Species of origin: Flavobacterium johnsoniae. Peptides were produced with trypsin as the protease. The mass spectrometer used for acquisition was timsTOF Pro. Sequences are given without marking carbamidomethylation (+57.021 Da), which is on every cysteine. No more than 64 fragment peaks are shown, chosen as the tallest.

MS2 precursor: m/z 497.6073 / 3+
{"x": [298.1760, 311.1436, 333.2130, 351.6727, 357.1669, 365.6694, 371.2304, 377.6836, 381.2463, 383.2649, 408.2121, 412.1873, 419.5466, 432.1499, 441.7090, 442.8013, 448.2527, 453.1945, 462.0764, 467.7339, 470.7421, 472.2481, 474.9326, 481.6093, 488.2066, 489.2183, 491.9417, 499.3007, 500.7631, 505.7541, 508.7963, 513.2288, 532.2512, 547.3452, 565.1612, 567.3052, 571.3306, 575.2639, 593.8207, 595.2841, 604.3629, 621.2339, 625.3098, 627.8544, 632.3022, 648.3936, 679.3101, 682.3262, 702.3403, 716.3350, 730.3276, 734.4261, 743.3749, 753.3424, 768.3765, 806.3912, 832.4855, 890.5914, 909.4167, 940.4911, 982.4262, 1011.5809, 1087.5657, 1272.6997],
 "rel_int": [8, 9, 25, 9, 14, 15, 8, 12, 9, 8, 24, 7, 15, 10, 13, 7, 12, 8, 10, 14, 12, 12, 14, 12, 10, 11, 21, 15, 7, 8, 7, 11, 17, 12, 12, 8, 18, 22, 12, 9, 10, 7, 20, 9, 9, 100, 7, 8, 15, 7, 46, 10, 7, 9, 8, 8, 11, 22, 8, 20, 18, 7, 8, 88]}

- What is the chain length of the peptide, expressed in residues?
  13 residues.

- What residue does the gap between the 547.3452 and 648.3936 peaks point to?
  Spacing 101.0484 -> threonine (T), residue mass 101.0477.

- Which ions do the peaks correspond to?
  333.2130 y3, 547.3452 y5, 648.3936 y6, 381.2463 y7++, 571.3306 y10++, 1272.6997 y11, 730.3276 b6, 365.6694 b6++, 627.8544 y11-H2O++, 575.2639 b5-H2O, 702.3403 a6

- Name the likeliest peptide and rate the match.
  AFMKDHITTIVSK
How sure: high